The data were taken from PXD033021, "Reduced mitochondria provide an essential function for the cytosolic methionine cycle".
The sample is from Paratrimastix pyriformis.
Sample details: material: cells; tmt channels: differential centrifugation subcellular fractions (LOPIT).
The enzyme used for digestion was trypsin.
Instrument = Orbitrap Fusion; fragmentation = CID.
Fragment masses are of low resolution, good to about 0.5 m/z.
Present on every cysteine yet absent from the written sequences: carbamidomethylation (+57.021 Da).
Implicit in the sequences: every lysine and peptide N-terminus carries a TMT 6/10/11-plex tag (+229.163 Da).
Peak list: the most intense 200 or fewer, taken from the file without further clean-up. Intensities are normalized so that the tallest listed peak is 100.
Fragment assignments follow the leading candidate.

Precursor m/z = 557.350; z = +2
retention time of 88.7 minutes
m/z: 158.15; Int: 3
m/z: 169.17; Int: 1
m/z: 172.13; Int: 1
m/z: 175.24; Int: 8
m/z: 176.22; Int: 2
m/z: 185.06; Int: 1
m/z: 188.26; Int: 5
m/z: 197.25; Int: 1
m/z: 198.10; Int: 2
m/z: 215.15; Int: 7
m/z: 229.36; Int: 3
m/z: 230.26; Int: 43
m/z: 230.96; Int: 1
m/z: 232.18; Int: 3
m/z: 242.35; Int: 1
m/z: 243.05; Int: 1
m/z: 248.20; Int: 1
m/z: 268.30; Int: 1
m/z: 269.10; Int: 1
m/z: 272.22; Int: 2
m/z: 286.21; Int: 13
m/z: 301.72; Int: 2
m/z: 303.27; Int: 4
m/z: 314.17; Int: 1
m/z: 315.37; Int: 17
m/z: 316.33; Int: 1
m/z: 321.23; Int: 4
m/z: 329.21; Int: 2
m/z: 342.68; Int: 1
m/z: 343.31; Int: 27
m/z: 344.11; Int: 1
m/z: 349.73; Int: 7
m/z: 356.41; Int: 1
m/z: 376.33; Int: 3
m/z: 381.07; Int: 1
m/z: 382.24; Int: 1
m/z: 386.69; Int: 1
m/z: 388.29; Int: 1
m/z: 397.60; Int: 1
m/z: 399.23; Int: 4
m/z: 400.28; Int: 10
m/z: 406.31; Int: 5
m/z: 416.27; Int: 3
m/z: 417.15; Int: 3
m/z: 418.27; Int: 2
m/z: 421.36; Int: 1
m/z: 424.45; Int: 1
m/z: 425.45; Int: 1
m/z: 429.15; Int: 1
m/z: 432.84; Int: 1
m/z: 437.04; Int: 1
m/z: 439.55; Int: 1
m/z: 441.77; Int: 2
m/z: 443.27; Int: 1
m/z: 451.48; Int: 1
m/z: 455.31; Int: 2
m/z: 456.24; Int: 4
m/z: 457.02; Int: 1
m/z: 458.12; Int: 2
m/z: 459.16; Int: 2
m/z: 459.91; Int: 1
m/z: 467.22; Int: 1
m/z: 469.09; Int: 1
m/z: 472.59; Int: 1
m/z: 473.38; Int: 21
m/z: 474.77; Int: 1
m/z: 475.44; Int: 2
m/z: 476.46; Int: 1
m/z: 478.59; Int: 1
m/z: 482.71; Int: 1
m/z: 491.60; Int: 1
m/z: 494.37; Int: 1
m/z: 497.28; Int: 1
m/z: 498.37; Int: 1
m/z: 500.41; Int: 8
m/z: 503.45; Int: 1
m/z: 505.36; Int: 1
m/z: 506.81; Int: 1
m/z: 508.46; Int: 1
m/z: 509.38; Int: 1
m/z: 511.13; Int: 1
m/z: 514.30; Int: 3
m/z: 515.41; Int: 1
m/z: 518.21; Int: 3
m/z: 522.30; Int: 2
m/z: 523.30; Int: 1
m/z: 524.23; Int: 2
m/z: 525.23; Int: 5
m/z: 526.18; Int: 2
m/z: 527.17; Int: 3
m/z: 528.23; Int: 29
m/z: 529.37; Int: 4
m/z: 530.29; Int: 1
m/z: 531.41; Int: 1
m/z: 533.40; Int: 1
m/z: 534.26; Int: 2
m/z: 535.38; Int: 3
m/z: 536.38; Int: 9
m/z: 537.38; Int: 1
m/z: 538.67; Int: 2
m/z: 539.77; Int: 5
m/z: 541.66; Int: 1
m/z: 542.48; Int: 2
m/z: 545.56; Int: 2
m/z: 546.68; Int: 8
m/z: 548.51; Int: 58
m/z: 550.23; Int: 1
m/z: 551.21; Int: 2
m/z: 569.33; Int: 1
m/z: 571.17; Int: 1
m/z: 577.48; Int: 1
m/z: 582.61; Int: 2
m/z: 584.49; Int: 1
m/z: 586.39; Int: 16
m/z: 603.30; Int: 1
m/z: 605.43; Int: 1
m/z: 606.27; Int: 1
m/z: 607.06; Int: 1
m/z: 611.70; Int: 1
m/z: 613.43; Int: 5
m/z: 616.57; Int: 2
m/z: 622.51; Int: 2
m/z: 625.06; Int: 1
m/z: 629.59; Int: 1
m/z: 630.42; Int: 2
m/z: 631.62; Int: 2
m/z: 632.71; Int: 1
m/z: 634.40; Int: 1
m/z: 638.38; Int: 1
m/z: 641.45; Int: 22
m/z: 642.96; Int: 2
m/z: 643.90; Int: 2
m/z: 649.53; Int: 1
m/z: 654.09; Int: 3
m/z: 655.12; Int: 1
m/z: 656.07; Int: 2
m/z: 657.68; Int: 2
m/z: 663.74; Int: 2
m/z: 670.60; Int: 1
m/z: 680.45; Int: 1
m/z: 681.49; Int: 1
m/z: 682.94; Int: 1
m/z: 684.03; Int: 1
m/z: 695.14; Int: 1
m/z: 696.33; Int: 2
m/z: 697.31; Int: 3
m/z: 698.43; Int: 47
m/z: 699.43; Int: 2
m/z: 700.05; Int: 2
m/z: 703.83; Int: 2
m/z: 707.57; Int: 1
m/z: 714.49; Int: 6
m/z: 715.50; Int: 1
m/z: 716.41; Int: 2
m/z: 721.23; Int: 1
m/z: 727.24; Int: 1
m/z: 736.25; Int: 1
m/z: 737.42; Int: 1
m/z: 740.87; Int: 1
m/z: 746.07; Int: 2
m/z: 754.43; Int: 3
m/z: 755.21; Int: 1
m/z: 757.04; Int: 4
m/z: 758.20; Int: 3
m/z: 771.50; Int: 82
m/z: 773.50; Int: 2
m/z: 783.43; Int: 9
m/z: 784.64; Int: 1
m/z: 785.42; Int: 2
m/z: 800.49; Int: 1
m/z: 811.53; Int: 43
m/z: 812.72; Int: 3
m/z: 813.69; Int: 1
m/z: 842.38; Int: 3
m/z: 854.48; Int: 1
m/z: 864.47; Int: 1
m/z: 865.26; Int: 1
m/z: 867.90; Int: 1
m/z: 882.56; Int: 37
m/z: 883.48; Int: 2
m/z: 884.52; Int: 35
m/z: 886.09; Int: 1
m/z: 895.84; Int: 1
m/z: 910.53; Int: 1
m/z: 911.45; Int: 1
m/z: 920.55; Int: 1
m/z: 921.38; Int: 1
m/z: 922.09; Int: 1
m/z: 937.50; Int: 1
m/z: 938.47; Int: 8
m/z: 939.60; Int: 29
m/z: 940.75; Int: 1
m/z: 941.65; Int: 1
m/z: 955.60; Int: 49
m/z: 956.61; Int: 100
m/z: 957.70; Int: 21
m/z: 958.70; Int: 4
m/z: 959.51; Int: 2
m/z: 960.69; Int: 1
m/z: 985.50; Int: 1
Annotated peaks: 158.15 -> y1-NH3+; 175.24 -> y1+; 215.15 -> y2-NH3+; 232.18 -> y2+; 286.21 -> y3-NH3+; 303.27 -> y3+; 315.37 -> a1+; 343.31 -> b1+; 399.23 -> y4-NH3+; 400.28 -> b2+; 416.27 -> y4+; 456.24 -> y5-NH3+; 473.38 -> y5+; 500.41 -> a3+; 528.23 -> b3+; 529.37 -> b3+ isotope; 548.51 -> precursor-H2O++; 586.39 -> y6+; 613.43 -> a4+; 641.45 -> b4+; 698.43 -> b5+; 699.43 -> b5+ isotope; 714.49 -> y7+; 715.50 -> y7+ isotope; 754.43 -> y8-NH3+; 771.50 -> y8+; 811.53 -> b6+; 812.72 -> b6+ isotope; 882.56 -> b7+; 883.48 -> b7+ isotope; 939.60 -> b8+; 940.75 -> b8+ isotope
ID: LGQLGLAGR
Reliability: secure
Modifications: only the fixed ones | Chemical formula: C46[13C]4H89N14[15N]O13 | Monoisotopic mass: 1112.6869 Da | Explained intensity: 50% | Bonds covered: 8 of 8 | Taxon: Paratrimastix pyriformis